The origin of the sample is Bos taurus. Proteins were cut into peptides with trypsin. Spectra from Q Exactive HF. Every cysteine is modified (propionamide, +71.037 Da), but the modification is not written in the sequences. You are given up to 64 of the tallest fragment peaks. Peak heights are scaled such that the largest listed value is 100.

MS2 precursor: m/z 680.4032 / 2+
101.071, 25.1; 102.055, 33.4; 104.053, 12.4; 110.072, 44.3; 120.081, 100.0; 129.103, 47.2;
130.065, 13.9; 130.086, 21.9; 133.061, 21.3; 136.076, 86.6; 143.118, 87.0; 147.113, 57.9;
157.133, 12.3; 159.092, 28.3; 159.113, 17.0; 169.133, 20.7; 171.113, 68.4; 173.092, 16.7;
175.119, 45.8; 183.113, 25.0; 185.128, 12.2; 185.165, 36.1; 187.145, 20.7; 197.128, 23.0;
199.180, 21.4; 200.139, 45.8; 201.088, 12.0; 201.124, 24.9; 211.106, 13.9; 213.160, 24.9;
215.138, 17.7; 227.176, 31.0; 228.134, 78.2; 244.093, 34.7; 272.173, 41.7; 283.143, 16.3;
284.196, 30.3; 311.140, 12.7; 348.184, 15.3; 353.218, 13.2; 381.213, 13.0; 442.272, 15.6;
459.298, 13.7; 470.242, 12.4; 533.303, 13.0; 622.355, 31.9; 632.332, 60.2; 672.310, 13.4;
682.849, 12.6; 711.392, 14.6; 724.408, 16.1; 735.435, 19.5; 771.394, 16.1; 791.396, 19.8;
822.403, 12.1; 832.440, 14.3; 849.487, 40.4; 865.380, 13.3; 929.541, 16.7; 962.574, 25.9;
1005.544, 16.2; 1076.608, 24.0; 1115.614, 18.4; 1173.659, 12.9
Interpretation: GILNLNIYNVVK
Probability correct: 99%
Modified residues: none
Formula: C63H106N16O17
Precursor mass error: -0.2 ppm
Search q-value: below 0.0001
Taxon: Bos taurus
Precursor neutral mass: 1358.792 Da
Peak annotations: 129.103 -> y1-H2O, 130.086 -> y1-NH3, 136.076 -> Imm-Y, 143.118 -> a2, 147.113 -> y1, 171.113 -> b2, 284.196 -> b3, 381.213 -> b4-NH3, 442.272 -> y4-NH3, 459.298 -> y4, 622.355 -> y5, 735.435 -> y6, 832.440 -> y7-NH3, 849.487 -> y7, 962.574 -> y8, 1076.608 -> y9